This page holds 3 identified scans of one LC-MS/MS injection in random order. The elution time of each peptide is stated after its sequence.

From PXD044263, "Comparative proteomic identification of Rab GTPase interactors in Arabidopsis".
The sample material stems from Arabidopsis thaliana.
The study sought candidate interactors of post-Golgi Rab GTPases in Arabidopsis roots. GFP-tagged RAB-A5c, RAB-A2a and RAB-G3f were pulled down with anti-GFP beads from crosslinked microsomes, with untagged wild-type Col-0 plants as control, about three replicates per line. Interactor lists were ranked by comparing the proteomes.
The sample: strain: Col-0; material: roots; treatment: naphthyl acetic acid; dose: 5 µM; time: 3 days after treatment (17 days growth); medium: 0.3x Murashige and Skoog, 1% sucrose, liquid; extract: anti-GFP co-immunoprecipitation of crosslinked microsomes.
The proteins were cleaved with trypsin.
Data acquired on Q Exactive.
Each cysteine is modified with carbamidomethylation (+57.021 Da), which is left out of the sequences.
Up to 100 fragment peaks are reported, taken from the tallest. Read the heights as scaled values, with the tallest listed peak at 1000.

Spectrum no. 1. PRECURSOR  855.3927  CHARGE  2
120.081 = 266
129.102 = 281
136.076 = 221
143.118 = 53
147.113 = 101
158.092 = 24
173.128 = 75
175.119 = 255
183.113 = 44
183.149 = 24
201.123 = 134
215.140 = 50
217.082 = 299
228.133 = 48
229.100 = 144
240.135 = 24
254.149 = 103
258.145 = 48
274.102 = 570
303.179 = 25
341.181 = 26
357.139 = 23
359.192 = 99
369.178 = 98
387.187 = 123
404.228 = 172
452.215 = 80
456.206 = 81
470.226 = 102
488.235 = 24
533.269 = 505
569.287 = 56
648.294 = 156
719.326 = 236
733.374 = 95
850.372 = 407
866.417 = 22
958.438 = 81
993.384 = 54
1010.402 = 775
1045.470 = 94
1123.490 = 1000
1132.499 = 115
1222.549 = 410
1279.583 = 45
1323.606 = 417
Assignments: y1-NH3 158.092; int. TV-CO 173.128; y1 175.119; int. TV-H2O 183.113; int. TV 201.123; int. LT 215.140; b2 217.082; b3 274.102; y3 303.179; a4 359.192; b4-H2O 369.178; b4 387.187; y4 404.228; b5-H2O 470.226; b5 488.235; y5 533.269; b6-H2O 569.287; y6 648.294; y7 719.326; y8 850.372; y9-NH3 993.384; y9 1010.402; y10 1123.490; y11 1222.549; y12 1323.606
Interpretation: TDGLTVLCMADETAGR
Confidence: 99%
Other possibilities: nothing close
RT: 67.1 min

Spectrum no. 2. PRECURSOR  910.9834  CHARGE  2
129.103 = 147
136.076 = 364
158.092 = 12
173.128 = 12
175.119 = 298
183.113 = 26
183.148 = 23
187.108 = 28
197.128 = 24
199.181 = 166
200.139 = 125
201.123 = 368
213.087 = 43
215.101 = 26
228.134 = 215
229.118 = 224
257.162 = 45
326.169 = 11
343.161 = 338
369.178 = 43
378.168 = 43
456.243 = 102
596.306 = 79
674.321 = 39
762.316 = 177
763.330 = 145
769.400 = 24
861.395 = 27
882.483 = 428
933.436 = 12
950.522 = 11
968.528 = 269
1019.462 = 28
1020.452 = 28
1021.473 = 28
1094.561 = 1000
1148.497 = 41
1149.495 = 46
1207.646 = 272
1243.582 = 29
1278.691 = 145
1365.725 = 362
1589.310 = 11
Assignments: Imm-Y 136.076; y1-NH3 158.092; y1 175.119; int. LN-CO 200.139; a2 201.123; int. PD 213.087; int. LN 228.134; b2 229.118; y2-NH3 257.162; int. LPD 326.169; b3 343.161; b4 456.243; b6-H2O 596.306; y6 769.400; y7 882.483; y9 1094.561; y10 1207.646; y11 1278.691; y12 1365.725
Interpretation: DLNLSALPDLYGQFVR
Confidence: 99%
Other possibilities: nothing close
RT: 95.0 min

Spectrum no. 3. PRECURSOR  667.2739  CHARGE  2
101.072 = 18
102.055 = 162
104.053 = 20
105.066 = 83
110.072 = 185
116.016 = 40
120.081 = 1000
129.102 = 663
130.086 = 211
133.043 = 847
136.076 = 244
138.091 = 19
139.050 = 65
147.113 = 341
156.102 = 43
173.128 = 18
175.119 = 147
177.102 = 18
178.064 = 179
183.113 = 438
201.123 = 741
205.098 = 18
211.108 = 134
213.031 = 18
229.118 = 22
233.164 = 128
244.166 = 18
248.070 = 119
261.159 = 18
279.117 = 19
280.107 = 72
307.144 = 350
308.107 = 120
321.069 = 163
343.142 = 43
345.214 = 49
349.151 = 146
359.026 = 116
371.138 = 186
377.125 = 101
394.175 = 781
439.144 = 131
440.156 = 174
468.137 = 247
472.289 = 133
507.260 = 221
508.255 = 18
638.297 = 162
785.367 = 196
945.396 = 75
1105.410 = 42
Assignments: a1 102.055; Imm-M 104.053; Imm-F 120.081; y1-H2O 129.102; y1-NH3 130.086; Imm-C(cam) 133.043; y1 147.113; a2 201.123; b2-H2O 211.108; b2 229.118; int. SC 248.070; int. FM 279.117; y2 307.144; int. CF 308.107; int. CC 321.069; b3-H2O 371.138; y3 394.175; int. CFM 439.144; int. CCF 468.137; y4 507.260; y5 638.297; y6 785.367; y7 945.396
Interpretation: EVCCFMISCK
Confidence: 99%
Other possibilities: nothing close
RT: 51.5 min